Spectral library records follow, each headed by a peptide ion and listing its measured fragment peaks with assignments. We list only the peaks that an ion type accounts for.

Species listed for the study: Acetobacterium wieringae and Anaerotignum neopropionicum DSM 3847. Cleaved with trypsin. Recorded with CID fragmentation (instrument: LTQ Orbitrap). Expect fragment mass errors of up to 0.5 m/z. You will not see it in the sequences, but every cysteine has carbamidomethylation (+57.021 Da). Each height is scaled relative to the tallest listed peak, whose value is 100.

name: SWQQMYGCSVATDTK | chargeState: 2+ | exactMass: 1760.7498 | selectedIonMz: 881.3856
Product m/z,abundance (%),assignment
363.2,6,y3
464.3,17,y4
535.4,35,y5
643.4,9,b5-H2O
661.0,26,b5
721.4,16,y7
735.8,33,y13-H2O 2+
744.9,20,y13 2+
806.3,12,b6-H2O
824.3,38,b6
872.5,16,precursor-H2O 2+
938.3,100,y9
1041.4,10,b8
1101.4,84,y10
1209.7,8,b10-H2O
1227.3,16,b10
1232.4,38,y11
1298.4,28,b11
1342.5,6,y12-H2O
1360.6,30,y12
1381.5,13,b12-H2O
1399.3,11,b12
1514.5,19,b13
//
Match probability: 99%

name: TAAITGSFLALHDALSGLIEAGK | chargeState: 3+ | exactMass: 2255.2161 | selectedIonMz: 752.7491
Product m/z,abundance (%),assignment
387.2,15,y4-NH3
517.4,17,y5
687.4,38,y7
742.1,43,b15 2+
776.5,21,b16-H2O 2+
785.7,25,b16 2+
814.3,82,b17 2+
861.4,17,b18-H2O 2+
870.4,45,b18 2+
887.3,25,y9
899.9,87,y18 2+
918.1,29,b19-H2O 2+
941.7,25,y19-H2O 2+ or y10-NH3
950.5,100,y19 2+
991.6,97,b20 2+
1007.1,46,y20 2+
1042.7,84,y21 2+
//
Match probability: 99%